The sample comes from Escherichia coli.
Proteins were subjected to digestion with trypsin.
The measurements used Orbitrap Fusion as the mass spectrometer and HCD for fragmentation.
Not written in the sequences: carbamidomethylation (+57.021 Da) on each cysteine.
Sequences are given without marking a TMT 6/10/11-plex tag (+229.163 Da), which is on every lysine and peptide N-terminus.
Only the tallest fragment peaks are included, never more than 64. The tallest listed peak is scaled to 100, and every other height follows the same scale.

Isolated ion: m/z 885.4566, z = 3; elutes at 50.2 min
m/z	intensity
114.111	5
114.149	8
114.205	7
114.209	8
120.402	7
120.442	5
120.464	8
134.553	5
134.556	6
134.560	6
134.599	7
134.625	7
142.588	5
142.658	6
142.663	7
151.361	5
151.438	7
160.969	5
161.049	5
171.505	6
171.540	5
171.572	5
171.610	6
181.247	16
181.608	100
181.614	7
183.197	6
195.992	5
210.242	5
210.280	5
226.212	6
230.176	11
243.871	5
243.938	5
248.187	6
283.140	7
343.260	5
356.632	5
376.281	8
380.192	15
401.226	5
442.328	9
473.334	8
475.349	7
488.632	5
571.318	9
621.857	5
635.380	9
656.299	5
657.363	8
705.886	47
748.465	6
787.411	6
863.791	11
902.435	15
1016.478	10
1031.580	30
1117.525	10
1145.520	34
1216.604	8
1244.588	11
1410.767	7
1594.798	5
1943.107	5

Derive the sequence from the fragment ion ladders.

Precursor m/z 885.4566, charge 3+, neutral mass 2653.348 Da.

The y series goes from the C-terminus, and its starting value is water plus a proton (19.018):
y1 376.281: +357.263 = K(+229.16)
y2 475.349: +99.068 = V
y3 635.380: +160.031 = C(+57.02)
y4 748.465: +113.085 = L/I
y ion 1031.580: +283.115 = a gap (could be P + W, in either order)
y ion 1410.767: +379.187 = residues not identified by this step
Delta (MH+ - last y): 1243.59 = residues not identified by this step

b ladder, starting at 1.007 for a proton, read from the N-terminus:
b1 343.260: +342.253 = L/I with the terminal +229.16
b2 442.328: +99.068 = V
b ion 787.411: +345.083 = residues not identified by this step
b ion 902.435: +115.024 = D
b ion 1016.478: +114.043 = N
b ion 1145.520: +129.042 = E
b ion 1244.588: +99.068 = V

Result: LV[gap 345.083]DNEV[gap 379.187][gap 283.115]LCVK, incomplete where a mass is shown. L = Leu or Ile.

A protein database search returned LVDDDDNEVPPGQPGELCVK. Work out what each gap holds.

DDD weighs 345.081, for the gap of 345.083.
PPGQ weighs 379.186, for the gap of 379.187.
PGE weighs 283.117, for the gap of 283.115.
Peptide mass: 2653.331 Da (calculated).

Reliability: high, 99%
Fragment matches: 376.281 is y1; 475.349 is y2; 635.380 is y3; 748.465 is y4; 1031.580 is y7; 657.363 is y10^2; 1410.767 is y11; 705.886 is y11^2; 343.260 is b1; 442.328 is b2; 787.411 is b5; 902.435 is b6; 1016.478 is b7; 1145.520 is b8; 1244.588 is b9; 571.318 is y8-18^2; 1117.525 is a8; 1216.604 is a9; 283.140 is int(PGQ)